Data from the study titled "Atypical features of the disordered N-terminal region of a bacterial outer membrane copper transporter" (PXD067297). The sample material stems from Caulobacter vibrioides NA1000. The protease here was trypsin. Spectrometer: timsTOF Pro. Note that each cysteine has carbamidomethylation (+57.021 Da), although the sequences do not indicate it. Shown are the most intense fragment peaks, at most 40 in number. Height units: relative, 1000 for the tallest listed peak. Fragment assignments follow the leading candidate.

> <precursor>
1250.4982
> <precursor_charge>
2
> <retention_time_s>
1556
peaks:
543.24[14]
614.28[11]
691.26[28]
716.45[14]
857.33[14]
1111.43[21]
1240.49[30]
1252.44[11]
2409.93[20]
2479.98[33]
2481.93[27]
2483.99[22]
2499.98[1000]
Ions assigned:
m/z 691.26: y6
m/z 1111.43: y10
m/z 543.24: b6
m/z 614.28: b7
m/z 2499.98: precursor
Likeliest peptide: AAEAEAAQDM(+15.99)AEGGAGSFEGDHYEA
Estimated confidence: 60%
Lower-ranked matches: none found